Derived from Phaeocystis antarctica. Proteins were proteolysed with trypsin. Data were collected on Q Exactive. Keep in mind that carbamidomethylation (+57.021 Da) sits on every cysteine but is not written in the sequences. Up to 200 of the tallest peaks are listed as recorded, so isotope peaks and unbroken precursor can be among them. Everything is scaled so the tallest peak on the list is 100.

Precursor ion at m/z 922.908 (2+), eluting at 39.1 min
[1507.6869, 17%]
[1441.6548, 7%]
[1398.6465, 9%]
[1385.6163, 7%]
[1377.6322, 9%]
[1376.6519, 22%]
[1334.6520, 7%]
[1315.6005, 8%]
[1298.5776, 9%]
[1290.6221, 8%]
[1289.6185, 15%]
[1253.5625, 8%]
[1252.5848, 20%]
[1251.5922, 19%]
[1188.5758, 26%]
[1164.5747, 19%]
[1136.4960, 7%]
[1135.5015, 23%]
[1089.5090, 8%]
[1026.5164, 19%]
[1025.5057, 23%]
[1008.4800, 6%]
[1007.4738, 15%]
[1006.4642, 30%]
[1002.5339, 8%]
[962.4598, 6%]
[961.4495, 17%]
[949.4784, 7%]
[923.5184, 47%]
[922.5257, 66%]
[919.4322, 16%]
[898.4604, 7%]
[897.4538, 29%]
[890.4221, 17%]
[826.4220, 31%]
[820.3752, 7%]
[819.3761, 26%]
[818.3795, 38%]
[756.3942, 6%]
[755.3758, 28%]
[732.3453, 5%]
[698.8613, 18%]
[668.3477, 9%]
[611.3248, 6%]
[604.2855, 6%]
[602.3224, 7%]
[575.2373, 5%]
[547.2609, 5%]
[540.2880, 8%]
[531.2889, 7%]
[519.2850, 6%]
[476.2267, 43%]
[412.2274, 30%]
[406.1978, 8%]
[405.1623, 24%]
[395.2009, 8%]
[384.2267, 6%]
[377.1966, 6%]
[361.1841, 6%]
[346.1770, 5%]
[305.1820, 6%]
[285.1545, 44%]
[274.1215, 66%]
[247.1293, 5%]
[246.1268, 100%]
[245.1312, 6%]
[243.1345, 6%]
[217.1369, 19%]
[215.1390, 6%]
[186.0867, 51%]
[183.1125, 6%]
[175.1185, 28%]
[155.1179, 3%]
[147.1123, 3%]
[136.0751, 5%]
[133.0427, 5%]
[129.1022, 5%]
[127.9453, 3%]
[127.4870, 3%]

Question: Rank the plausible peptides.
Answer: MLTNSYESTPSQEAMR (0.99)

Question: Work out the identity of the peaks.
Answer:
136.0751	immonium Y
175.1185	y1
217.1369	a2
245.1312	b2
346.1770	b3
377.1966	y3
547.2609	b5
818.3795	y7
819.3761	y7 iso1
820.3752	y7 iso2
919.4322	y8
1006.4642	y9
1007.4738	y9 iso1
1008.4800	y9 iso2
1135.5015	y10
1136.4960	y10 iso1
1298.5776	y11
1385.6163	y12

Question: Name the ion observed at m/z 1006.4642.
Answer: m/z 1006.4642 is due to y9, that is, the last 9 residues (STPSQEAMR), charge 1+.

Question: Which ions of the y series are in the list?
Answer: y1, y3, y7, y8, y9, y10, y11 and y12.